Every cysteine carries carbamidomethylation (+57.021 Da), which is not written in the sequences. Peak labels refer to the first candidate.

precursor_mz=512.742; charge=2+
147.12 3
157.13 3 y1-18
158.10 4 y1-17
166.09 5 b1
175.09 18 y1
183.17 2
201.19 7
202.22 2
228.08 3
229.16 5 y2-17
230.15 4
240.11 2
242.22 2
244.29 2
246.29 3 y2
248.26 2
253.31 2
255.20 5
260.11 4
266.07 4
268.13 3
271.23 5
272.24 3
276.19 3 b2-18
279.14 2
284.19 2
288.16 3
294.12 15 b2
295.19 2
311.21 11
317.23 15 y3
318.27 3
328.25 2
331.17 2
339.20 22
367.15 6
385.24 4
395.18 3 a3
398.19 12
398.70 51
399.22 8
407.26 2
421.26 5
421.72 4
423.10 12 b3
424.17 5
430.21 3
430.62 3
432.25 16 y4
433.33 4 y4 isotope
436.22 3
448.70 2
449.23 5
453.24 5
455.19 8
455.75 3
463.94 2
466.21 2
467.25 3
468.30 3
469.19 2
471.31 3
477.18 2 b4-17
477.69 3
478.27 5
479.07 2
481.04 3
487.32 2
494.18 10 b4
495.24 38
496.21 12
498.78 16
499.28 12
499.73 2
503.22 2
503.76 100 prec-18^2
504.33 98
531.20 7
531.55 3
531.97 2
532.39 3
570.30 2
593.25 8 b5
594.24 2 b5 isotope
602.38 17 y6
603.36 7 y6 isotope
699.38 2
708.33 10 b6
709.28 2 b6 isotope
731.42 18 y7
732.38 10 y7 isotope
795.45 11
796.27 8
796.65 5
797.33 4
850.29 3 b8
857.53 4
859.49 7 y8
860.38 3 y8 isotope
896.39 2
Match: (+27.99)-HQEAVDAAR (0.90)
Modified residues: formylation on the N-terminus
Molecular formula: C41H65N15O16
Calculated monoisotopic mass: 1023.4734 Da
Backbone bonds with an ion: 8 of 8
From protein: Clathrin heavy chain (AB1Y20_005212, A0AB34J4Q6)
Protein positions: 638-646
Species: Prymnesium parvum
Neutral mass: 1023.469 Da

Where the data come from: Origin (species): Prymnesium parvum. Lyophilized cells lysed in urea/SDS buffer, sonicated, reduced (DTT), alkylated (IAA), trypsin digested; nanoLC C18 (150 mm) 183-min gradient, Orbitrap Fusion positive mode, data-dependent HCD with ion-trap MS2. Recorded for this sample: strain: 12B1; material: lyophilized cell pellet; extract: tryptic peptides (urea/SDS lysate). Proteolysis was carried out with trypsin. Run on Orbitrap Fusion, fragmented with CID. Expect fragment mass errors of up to 0.5 m/z.